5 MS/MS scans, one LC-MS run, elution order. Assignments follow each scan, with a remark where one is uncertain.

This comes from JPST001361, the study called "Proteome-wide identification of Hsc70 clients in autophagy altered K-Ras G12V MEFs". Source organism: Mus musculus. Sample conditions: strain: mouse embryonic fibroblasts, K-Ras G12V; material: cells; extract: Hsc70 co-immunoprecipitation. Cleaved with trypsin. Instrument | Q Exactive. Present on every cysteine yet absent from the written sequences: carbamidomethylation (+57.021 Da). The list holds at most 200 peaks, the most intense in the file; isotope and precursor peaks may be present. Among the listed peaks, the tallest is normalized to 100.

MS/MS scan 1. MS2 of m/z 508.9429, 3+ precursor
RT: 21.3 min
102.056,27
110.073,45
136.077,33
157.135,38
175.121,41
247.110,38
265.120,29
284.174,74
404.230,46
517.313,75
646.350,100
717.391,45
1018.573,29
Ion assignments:
175.121,y1 +R
404.230,y3 +TQ
517.313,y4 +L
646.350,y5 +E
717.391,y6 +A
1018.573,y9 +TTV
157.135,a2
102.056,E immonium
110.073,H immonium
Likeliest peptide: LAQGHTTVAELTQR
How sure: probable, 90%

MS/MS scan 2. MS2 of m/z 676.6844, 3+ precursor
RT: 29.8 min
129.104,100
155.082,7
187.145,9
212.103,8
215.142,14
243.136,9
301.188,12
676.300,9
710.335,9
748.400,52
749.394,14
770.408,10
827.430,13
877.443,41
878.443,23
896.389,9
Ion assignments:
301.188,y3 +GPK
215.142,y4++ +K
748.400,y7 +GDF
877.443,y8 +E
770.408,b8
827.430,b9 +G
129.104,y1-H2O
155.082,int. GP
212.103,int. PN
243.136,int. LE
878.443,y8 13C
Likeliest peptide: VKGDLDAAGPNLEGDFKGPK
How sure: probable, 90%

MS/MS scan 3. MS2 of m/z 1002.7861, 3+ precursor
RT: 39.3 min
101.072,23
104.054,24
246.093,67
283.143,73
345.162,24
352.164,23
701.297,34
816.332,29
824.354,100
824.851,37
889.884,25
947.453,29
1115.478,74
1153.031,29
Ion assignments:
701.297,y6
816.332,y7 +D
1115.478,y10 +GLE
824.354,y15++
889.884,y16++ +M
246.093,b2 +MN
345.162,b3 +V
947.453,b8
283.143,int. PGQ
101.072,Q immonium
104.054,M immonium
824.851,y15++ 13C
Likeliest peptide: MNVCVSKQPAIMPGQSYGLEDGSCSYK
How sure: probable, 90%

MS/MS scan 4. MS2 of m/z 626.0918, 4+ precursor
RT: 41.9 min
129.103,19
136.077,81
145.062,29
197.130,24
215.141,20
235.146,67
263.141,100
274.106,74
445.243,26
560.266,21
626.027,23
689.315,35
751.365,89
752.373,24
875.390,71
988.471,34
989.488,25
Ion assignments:
263.141,y5++
751.365,y7 +PE
145.062,b2 +SG
274.106,b3 +E
129.103,y1-H2O
197.130,int. PV
136.077,Y immonium
752.373,y7 13C
Likeliest peptide: SGEIEPVSVKVGDKVLLPEYGGTK
How sure: uncertain, 60%

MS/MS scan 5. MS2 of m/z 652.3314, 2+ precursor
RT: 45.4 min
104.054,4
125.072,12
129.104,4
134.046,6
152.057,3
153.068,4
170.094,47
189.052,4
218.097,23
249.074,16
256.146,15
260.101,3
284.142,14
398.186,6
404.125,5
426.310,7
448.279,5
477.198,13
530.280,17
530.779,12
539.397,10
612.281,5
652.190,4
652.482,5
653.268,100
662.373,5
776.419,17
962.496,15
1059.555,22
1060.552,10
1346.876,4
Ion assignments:
134.046,y1 +D
249.074,y2 +D
426.310,b4
539.397,b5 +L
Likeliest peptide: KALLLLCGGEDD
How sure: probable, 90%
Probable second peptide in the scan: NMPWNVDTLSK [z=2] - y4 448.279, y6 662.373, y7 776.419, y8 962.496